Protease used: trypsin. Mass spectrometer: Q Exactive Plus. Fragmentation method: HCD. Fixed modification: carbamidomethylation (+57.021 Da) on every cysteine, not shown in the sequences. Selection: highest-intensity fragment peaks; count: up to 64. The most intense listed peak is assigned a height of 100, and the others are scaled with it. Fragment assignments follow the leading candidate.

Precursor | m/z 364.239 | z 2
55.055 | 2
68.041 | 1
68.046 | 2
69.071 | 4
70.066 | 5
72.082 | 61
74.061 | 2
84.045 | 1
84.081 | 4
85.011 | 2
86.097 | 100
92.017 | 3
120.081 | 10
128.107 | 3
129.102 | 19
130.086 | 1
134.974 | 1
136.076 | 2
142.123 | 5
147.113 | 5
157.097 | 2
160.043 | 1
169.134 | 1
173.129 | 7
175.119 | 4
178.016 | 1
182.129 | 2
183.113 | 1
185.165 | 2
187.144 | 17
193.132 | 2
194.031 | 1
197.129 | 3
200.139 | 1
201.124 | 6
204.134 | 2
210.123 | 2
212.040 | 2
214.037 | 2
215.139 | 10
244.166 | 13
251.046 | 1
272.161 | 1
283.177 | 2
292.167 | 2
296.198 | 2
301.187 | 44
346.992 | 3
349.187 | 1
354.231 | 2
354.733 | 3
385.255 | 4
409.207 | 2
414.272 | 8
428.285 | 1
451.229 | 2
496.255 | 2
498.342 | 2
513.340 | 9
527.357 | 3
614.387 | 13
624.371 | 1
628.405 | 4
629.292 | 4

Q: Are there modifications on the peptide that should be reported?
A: Modifications to report: none.

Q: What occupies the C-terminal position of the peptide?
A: Lysine (K).

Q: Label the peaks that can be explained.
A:
y1 +K	147.113
y2 +G	204.134
y3 +P	301.187
y4 +L	414.272
y5 +V	513.340
y6 +T	614.387
b2 +IT	215.139
y1-18	129.102
y1-17	130.086
y3-18	283.177
b2-18	197.129
b3-18	296.198
a2	187.144
TV-28 internal	173.129
TV-18 internal	183.113
TV internal	201.124
imm. P	70.066
imm. V	72.082
imm. T	74.061
imm. K-17	84.081
imm. L/I	86.097

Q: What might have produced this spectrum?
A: {"ITVLPGK": "very high, 99%"}

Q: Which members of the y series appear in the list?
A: y1, y2, y3, y4, y5 and y6.

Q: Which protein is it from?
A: Ketn-1 (WBGene00115220, A0A2A6C1B7, Pristionchus pacificus), residues 3895 to 3901 (other genes whose proteins hold it: 1).

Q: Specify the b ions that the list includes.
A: b2.